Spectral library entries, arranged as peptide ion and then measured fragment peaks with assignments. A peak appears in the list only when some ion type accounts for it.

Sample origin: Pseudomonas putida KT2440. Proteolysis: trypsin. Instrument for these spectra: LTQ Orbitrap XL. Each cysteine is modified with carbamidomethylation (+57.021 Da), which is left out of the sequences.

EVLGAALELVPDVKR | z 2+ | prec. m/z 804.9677
```text
> [175.12, 27] y_1
> [185.16, 6] int VL-CO
> [201.12, 27] a_2
> [213.16, 13] int VL
> [229.12, 29] b_2
> [381.21, 6] b_4-H2O
> [452.25, 6] b_5-H2O
> [541.30, 7] b_6
> [614.36, 100] y_5
> [713.43, 39] y_6
> [826.51, 53] y_7
> [955.56, 68] y_8
> [1068.64, 69] y_9
> [1139.68, 49] y_10
> [1267.73, 37] y_12
```
How sure: 99%

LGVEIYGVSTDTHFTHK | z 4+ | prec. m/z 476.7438
```text
> [136.08, 100] immonium Y
> [147.11, 8] y_1
> [157.10, 12] int GV
> [171.11, 2] b_2
> [201.12, 2] int VE-CO
> [229.12, 6] int VE
> [270.18, 7] b_3
> [286.14, 6] int GVE
> [371.23, 4] a_4
> [385.70, 4] y_6(2+)
> [399.22, 24] b_4
> [443.22, 4] y_7(2+)
> [484.31, 7] a_5
> [493.74, 8] y_8(2+)
> [512.31, 11] b_5
> [528.25, 9] y_9-H2O(2+)
> [532.29, 7] y_4
> [537.25, 43] y_9(2+)
> [615.30, 16] y_11(2+)
> [770.39, 2] y_6
> [885.41, 4] y_7
> [1073.50, 5] y_9
```
How sure: 99%